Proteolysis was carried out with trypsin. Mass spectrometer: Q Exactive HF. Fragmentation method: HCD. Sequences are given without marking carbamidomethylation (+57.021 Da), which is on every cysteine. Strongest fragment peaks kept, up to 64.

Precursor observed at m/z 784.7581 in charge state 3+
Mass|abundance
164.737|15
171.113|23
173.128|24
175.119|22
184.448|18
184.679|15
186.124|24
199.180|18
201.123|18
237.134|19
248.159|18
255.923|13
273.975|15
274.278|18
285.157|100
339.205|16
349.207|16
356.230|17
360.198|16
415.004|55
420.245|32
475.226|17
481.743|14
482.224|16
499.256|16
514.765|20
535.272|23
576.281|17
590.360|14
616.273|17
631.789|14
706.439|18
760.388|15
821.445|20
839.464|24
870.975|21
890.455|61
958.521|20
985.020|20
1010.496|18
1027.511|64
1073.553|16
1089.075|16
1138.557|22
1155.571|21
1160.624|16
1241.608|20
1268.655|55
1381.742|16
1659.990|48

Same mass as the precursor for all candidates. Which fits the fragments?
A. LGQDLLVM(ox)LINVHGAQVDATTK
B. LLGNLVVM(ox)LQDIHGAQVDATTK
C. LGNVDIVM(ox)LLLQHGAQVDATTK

Option C.

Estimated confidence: 0.99
Marked peaks: 171.113 is b2; 248.159 is y2; 285.157 is b3; 349.207 is y3; 420.245 is y4; 482.224 is b5-NH3; 499.256 is b5; 535.272 is y5; 821.445 is y15(2+); 870.975 is y16(2+); 890.455 is y9; 985.020 is y18(2+); 1010.496 is y10-NH3; 1027.511 is y10; 1138.557 is y11-NH3; 1155.571 is y11; 1268.655 is y12; 1381.742 is y13